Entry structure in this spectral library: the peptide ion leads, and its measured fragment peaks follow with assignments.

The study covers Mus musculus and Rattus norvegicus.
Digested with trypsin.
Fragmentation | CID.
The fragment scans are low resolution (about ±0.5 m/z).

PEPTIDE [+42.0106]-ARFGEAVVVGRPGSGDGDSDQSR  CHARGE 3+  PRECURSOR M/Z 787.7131
<peaks>
390.20[27.2] (y(3)),
578.86[5.8],
592.32[72.7] (y(5)),
593.31[14.2] (y(5) iso1),
603.24[9.3] (b(5)),
674.31[10.1] (b(6)),
695.77[6.3] (y(14)^2),
741.90[5.7] (b(15)^2),
744.41[8.8],
745.39[22.9] (y(15)^2 or a(7)),
746.37[7.8],
750.85[16.0],
751.58[6.8],
761.75[7.2],
763.38[6.9],
764.30[32.4] (y(7)),
799.54[74.5] (b(16)^2),
800.37[6.5],
837.03[9.8],
844.44[13.6] (y(17)^2 or a(8)),
872.43[15.1] (b(8)),
879.77[16.8] (y(18)^2),
880.47[16.5],
885.62[100.0] (b(18)^2),
886.42[15.2],
936.44[5.7] (y(9)),
950.59[6.0],
972.72[13.4],
973.71[8.5],
977.63[7.6] (b(20)-H2O^2),
986.63[90.2] (b(20)^2),
987.49[23.2],
995.61[6.4],
1045.62[6.4],
1046.76[20.7] (y(21)^2),
1080.28[6.4] (y(11)),
1167.66[13.2] (b(11)-NH3),
1168.61[6.0] (b(11)-NH3 iso1),
1177.48[21.7] (y(12)),
1178.49[10.8] (y(12) iso1)
</peaks>
Confidence: near certain, 99%

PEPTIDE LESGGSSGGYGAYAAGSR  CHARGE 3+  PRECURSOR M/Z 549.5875
<peaks>
243.11[6.7] (b(2)),
312.69[15.4] (y(6)^2),
319.12[54.5] (y(3)),
390.18[78.5] (y(4)),
442.84[13.9],
444.01[7.0],
461.19[70.2] (y(5)),
476.56[19.0] (b(11)^2),
486.60[6.7] (y(10)^2),
491.69[7.8],
498.29[8.8],
503.20[17.9] (a(6) or b(12)-H2O^2),
508.89[7.1],
511.53[6.8],
512.19[31.3] (b(12)^2),
513.13[12.4],
514.26[13.6],
515.29[11.6],
516.67[10.0],
520.04[9.4],
575.71[6.6],
579.88[9.9],
593.72[57.0] (b(13)^2),
602.54[7.1] (y(13)^2),
620.13[15.7] (b(14)-H2O^2),
624.27[70.0] (y(6)),
629.20[100.0] (b(14)^2),
655.83[13.7] (b(15)-H2O^2),
664.71[53.8] (b(15)^2),
684.53[7.1] (b(16)-H2O^2),
693.60[18.7],
695.32[12.2] (y(7)),
702.74[28.5] (y(16)^2),
723.47[6.7],
732.26[11.8] (b(9)),
752.38[22.0] (y(8)),
952.45[16.5] (b(11)),
1005.51[6.8] (b(12)-H2O),
1023.37[46.4] (b(12)),
1186.49[8.8] (b(13))
</peaks>
Confidence: near certain, 99%